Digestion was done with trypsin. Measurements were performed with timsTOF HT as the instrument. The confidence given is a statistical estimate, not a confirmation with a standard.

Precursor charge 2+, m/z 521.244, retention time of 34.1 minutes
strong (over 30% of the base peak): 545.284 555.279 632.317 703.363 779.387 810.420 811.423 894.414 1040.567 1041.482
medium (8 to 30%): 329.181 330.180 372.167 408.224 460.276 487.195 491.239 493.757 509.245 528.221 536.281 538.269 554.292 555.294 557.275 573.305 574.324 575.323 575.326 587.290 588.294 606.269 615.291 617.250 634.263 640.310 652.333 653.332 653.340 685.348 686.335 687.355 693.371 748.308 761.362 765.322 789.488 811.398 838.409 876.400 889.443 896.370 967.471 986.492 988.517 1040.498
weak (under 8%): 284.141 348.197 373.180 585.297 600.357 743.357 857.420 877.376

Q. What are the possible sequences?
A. FDFSHFNK
ID confidence: 99%
Other possibilities: none

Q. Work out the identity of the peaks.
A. 779.387 -> y6 | 894.414 -> y7 | 632.317 -> y5 | 545.284 -> y4 | 1041.482 -> parent | 634.263 -> b5 | 615.291 -> y5-17 | 408.224 -> y3 | 487.195 -> internal DFSH | 606.269 -> a5 | 372.167 -> internal FSH | 876.400 -> y7-18
Likely interfering peptide: QLSKDPWENIEAK [z=3] - 329.181 -> b3 | 460.276 -> y4 | 574.324 -> y5 | 703.363 -> y6 | 889.443 -> y7 | 986.492 -> y8